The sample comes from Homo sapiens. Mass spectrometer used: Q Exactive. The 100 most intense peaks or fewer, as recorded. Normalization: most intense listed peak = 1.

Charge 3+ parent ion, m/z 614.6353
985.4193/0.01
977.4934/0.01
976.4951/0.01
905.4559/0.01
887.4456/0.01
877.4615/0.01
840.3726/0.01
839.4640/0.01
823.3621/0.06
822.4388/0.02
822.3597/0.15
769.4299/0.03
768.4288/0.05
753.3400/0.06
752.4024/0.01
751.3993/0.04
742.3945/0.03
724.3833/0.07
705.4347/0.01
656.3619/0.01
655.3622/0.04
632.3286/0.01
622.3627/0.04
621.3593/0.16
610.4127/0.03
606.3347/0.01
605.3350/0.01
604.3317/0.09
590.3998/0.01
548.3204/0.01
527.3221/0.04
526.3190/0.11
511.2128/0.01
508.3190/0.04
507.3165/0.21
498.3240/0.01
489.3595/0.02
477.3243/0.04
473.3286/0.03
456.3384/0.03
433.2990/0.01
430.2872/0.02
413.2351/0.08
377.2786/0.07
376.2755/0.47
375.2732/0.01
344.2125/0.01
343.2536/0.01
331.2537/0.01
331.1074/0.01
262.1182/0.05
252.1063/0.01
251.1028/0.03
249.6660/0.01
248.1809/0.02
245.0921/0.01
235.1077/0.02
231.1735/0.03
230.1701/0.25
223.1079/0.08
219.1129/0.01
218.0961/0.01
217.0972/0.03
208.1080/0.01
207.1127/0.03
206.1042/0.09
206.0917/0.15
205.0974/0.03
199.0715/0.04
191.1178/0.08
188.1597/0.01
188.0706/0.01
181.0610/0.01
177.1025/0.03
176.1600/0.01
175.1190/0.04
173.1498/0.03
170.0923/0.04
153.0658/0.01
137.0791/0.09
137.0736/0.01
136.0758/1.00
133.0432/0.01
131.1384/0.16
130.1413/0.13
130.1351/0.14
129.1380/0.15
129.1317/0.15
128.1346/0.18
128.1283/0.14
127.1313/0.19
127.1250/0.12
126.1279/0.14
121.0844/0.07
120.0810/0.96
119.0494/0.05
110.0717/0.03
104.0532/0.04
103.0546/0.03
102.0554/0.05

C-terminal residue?
Lysine (K).

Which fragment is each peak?
376.2755 y1, 507.3165 y2, 621.3593 y3, 768.4288 y4, 839.4640 y5, 344.2125 b1, 511.2128 b2, 753.3400 b4, 840.3726 b5, 604.3317 y3-17, 751.3993 y4-17, 822.4388 y5-17, 413.2351 b2-98, 526.3190 b3-98, 655.3622 b4-98, 742.3945 b5-98, 822.3597 b5-18, 905.4559 b6-98, 985.4193 b6-18, 976.4951 b7-98, 191.1178 internal AF-28, 207.1127 internal YA-28, 219.1129 internal AF, 223.1079 internal SY-28, 235.1077 internal YA, 251.1028 internal SY, 262.1182 internal FN, 102.0554 imm E, 104.0532 imm M, 120.0810 imm F, 136.0758 imm Y, 230.1701 whole tag, 126.1279 reporter ion, 127.1250 reporter ion, 127.1313 reporter ion, 128.1283 reporter ion, 128.1346 reporter ion, 129.1317 reporter ion, 129.1380 reporter ion, 130.1351 reporter ion, 130.1413 reporter ion, 131.1384 reporter ion, 121.0844 imm F iso1, 137.0791 imm Y iso1, 231.1735 whole tag iso1, 252.1063 internal SY iso1, 377.2786 y1 iso1, 508.3190 y2 iso1, 527.3221 b3-98 iso1, 605.3350 y3-17 iso1, 606.3347 y3-17 iso2, 622.3627 y3 iso1, 656.3619 b4-98 iso1, 752.4024 y4-17 iso1, 769.4299 y4 iso1, 823.3621 b5-18 iso1, 977.4934 b7-98 iso1

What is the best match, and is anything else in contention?
[+229.1629]-NS[+79.9663]LESYAFNMK[+229.1629] [confident]

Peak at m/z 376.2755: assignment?
The ion y1 gives the peak at m/z 376.2755; it corresponds to the last residue (K), charge 1+.